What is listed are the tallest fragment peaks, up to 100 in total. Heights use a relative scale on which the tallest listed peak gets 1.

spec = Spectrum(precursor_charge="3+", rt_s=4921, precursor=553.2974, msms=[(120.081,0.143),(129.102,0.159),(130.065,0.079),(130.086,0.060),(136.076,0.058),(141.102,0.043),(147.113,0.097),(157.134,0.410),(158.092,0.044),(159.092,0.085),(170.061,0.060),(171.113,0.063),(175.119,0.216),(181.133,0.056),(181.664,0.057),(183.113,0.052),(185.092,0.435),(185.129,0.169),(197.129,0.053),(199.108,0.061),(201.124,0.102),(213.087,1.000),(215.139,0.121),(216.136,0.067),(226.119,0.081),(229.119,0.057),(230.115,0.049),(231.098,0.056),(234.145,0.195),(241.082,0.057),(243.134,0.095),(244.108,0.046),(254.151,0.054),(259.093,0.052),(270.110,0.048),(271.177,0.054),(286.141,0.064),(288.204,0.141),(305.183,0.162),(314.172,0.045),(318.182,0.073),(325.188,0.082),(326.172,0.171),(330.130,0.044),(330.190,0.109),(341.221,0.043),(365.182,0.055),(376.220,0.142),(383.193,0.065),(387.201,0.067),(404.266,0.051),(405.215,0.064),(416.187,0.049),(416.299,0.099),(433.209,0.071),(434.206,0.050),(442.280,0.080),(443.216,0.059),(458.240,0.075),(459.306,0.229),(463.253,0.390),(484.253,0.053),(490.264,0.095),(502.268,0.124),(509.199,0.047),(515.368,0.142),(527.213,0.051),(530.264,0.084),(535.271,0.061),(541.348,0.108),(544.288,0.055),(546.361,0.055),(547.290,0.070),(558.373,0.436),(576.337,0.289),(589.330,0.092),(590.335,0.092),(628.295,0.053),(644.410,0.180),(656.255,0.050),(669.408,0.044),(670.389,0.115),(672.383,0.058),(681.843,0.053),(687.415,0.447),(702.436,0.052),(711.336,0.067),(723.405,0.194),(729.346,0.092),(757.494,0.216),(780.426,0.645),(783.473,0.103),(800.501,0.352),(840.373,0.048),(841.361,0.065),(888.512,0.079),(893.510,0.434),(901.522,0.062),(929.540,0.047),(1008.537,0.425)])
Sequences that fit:
1. ALEEANTELEVK[Carbamyl]IR [fairly high, 90%]
PTMs: carbamylation on K12
Elemental formula: C70H120N20O26
Theoretical neutral mass: 1656.8683 Da
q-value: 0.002
Taxon: Homo sapiens
Neutral mass: 1656.870 Da
Order not fixed by the main ion series: A1-L2, A5-N6
Peaks accounted for: 687.415 y5+; 558.373 y4+; 157.134 a2+; 800.501 y6+; 459.306 y3+; 175.119 y1+; 185.129 b2+; 288.204 y2+; 670.389 y5-NH3+; 541.348 y4-NH3+; 783.473 y6-NH3+; 729.346 b7+; 442.280 y3-NH3+; 547.290 p-H2O+++; 711.336 b7-H2O+; 841.361 b8-NH3+; 443.216 b4+; 271.177 y2-NH3+; 628.295 b6+; 840.373 b8-H2O+; 929.540 y7+; 314.172 b3+; 330.130 internal-EEA; 669.408 y5-H2O+; 158.092 y1-NH3+

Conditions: The specimen is from Mycobacterium tuberculosis H37Rv. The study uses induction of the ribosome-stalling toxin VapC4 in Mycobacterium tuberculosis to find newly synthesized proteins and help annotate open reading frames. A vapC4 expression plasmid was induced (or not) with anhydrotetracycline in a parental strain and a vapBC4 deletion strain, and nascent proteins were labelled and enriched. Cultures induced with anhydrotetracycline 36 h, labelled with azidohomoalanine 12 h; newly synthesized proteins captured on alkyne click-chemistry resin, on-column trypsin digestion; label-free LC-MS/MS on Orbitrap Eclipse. Digest: trypsin. MS instrument: Orbitrap Eclipse.